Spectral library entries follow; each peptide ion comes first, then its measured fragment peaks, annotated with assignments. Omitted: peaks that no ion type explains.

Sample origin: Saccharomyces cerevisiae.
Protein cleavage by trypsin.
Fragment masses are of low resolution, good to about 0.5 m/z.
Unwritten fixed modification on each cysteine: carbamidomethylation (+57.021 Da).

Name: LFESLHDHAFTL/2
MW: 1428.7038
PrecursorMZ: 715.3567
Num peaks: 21
233.20 29 y2 or a2
261.20 15 b2
451.23 10 y4
459.26 27 b4-H2O
460.26 10 b4-H2O M+1
490.27 59 b8++
525.79 58 b9++
562.32 12 a5
590.36 15 b5
599.33 86 b10++
649.84 100 b11++ or y11-H2O++
658.85 48 y11++
703.38 16 y6
706.39 18 parent-H2O++
727.36 9 b6
840.43 24 y7
842.44 19 b7
843.45 9 b7 M+1
979.50 19 b8
1050.54 29 b9
1169.60 14 y10
Estimated confidence: 99%

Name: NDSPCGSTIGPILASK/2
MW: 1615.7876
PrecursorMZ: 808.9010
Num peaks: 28
230.12 6 b2
234.19 4 y2
300.13 6 b3-NH3
305.22 8 y3
317.15 15 b3
396.19 4 b4-H2O
414.20 5 b4
418.31 5 y4
546.23 7 a5
574.23 16 b5
575.24 6 b5 M+1
628.44 15 y6
631.25 5 b6
650.89 100 y13++
685.46 59 y7
694.41 22 y14++
718.28 8 b7
798.55 10 y8
799.94 15 parent-H2O++
801.43 19 b8-H2O
819.34 10 b8
914.41 5 b9-H2O
932.43 6 b9
986.63 12 y10
1043.66 7 y11
1044.64 5 y11 M+1
1300.76 6 y13
1301.75 5 y13 M+1
Estimated confidence: 99%

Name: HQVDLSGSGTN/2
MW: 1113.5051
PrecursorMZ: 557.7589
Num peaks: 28
234.15 4 y2
266.17 16 b2
273.16 14 y3-H2O
378.20 5 y4
417.22 7 y5-H2O
480.26 13 b4
491.77 15 b10++
504.24 11 y6-H2O
522.25 5 y6
548.79 100 parent-H2O++
593.34 42 b5
594.35 5 b5 M+1
662.36 13 b6-H2O
680.37 24 b6
681.38 6 b6 M+1
719.39 7 b7-H2O
737.39 17 b7
738.40 10 b7 M+1
824.43 24 b8
825.43 13 b8 M+1
831.44 7 y9-H2O
863.46 5 b9-H2O
864.44 6 b9-NH3
881.46 14 b9
882.45 7 b9 M+1
964.49 5 b10-H2O
982.50 13 b10
983.50 7 b10 M+1
Estimated confidence: 99%

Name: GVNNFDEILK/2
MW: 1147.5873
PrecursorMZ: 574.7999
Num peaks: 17
254.14 11 b3-NH3
260.24 40 y2
357.22 10 a4
368.20 13 b4-NH3
373.32 18 y3
502.36 20 y4
565.83 20 parent-H2O++
617.39 100 y5
618.39 48 y5 M+1
764.45 62 y6
765.46 11 y6 M+1
878.50 17 y7
879.47 11 y7 M+1
975.52 14 y8-NH3
976.53 10 y8-NH3 M+1
992.55 42 y8
993.56 31 y8 M+1
Estimated confidence: 99%

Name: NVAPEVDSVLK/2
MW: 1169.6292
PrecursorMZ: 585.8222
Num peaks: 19
197.14 3 b2-NH3
214.16 17 b2
243.21 4 y2-NH3
268.17 3 b3-NH3
285.20 21 b3
354.26 3 a4
443.79 49 y8++
446.34 11 y4
479.31 24 y9++
561.36 7 y5
660.43 15 y6
661.44 5 y6 M+1
789.47 19 y7
790.48 5 y7 M+1
868.52 5 y8-H2O
886.53 100 y8
887.53 57 y8 M+1
957.57 39 y9
958.57 24 y9 M+1
Estimated confidence: 99%

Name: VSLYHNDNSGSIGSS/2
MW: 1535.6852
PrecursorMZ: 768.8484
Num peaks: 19
250.14 44 y3
363.23 28 y4
432.24 16 y5-H2O
450.26 23 y5
587.80 100 b11++
594.31 38 y7
600.36 18 b5
644.34 62 b12++
672.85 87 b13++
690.35 15 y8-H2O
708.36 33 y8
714.40 14 b6
716.36 96 b14++
759.88 48 parent-H2O++
829.42 28 b7
1013.50 16 b9-NH3
1156.55 27 b11-H2O
1174.56 40 b11
1287.65 14 b12
Estimated confidence: 99%